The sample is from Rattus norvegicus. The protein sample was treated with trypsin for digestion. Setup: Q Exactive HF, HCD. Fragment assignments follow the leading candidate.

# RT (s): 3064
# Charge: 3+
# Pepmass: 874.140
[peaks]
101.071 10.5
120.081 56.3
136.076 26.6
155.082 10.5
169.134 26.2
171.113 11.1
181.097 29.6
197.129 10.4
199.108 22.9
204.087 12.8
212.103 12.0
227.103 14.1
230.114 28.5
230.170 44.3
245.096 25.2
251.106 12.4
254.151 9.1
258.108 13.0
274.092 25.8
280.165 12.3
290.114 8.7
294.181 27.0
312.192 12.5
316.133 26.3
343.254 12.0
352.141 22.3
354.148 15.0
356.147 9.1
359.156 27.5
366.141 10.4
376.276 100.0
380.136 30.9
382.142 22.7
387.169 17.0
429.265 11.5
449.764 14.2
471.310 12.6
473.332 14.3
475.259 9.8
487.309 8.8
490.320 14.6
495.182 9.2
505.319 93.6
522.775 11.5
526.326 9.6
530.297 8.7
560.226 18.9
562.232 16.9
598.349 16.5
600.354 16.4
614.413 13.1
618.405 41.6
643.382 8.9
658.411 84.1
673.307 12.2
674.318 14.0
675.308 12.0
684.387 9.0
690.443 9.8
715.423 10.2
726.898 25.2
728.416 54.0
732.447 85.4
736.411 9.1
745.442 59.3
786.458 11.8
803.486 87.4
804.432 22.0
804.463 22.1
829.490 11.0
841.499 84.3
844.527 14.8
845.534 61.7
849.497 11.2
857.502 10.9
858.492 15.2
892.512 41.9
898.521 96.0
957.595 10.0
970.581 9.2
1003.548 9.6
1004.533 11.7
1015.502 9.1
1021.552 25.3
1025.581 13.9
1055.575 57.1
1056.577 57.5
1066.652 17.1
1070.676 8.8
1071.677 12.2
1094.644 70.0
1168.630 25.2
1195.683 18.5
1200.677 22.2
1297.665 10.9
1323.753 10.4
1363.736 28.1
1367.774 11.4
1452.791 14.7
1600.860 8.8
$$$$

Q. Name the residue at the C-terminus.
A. Lysine (K)

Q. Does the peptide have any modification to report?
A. Yes. To be listed: a TMT 6/10/11-plex tag on the N-terminus, dioxidation on W13 and a TMT 6/10/11-plex tag on K18.

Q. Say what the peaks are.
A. Q immonium at 101.071, F immonium at 120.081, GP internal at 155.082, PV-28 internal at 169.134, LG internal at 171.113, PV internal at 197.129, TQ-18 internal at 212.103, TQ internal at 230.114, tag ion at 230.170, GPV internal at 254.151, QE internal at 258.108, W[Dioxidation]A internal at 290.114, b1 at 343.254, TQE internal at 359.156, y1 at 376.276, b2 at 471.310, y2-18 at 487.309, y2 at 505.319, b3 at 600.354, y3 at 618.405, y4-17 at 715.423, b4 at 728.416, y4 at 732.447, y5-17 at 786.458, y5 at 803.486, b5 at 841.499, b6 at 898.521, y6-18 at 1003.548, y6-17 at 1004.533, y6 at 1021.552, a8 at 1066.652, b8 at 1094.644, y7 at 1168.630, b9 at 1195.683, y8 at 1297.665, b10 at 1323.753, b11 at 1452.791

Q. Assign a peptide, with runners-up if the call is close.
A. [TMT6plex]-LQEQLGPVTQEFW[Dioxidation]ANLEK[TMT6plex], 0.90

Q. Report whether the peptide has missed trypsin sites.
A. No missed sites.

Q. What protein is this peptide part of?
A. Apolipoprotein A-I (Apoa1, P04639), residues 83 to 100.

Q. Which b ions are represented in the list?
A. b1, b2, b3, b4, b5, b6, b8, b9, b10 and b11.